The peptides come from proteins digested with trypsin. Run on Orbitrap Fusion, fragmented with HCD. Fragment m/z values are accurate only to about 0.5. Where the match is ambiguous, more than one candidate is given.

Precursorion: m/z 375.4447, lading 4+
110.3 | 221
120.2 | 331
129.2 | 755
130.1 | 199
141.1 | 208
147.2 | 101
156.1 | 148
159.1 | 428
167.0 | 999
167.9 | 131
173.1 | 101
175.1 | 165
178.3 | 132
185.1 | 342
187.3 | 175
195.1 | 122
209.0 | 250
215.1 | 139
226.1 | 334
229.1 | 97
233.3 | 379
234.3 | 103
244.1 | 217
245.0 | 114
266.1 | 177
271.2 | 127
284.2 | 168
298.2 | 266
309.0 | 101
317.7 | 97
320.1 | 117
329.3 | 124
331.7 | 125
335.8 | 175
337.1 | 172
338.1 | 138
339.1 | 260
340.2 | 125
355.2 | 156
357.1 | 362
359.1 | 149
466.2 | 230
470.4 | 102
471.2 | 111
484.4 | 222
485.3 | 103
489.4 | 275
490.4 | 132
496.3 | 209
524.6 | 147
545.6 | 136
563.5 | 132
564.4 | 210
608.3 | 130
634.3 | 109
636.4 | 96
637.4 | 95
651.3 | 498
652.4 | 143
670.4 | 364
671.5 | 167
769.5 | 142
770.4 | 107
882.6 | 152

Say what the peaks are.
y1 +K: 147.2
y2 +H: 284.2
y3 +A: 355.2
y4 +E: 484.4
y6 +GE: 670.4
y6++: 335.8
y7 +V: 769.5
y8 +L: 882.6
y10++ +DK: 563.5
b4: 489.4
b11++: 608.3
y1-H2O: 129.2
b4-H2O: 471.2
a2: 233.3
imm(H): 110.3
y6 isotope: 671.5

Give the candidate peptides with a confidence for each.
EMLDKLVGEEAHK [almost certain]

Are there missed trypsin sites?
Cleavage was missed after K5, for a total of 1.

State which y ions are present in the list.
y1, y2, y3, y4, y6, y7, y8 and y10.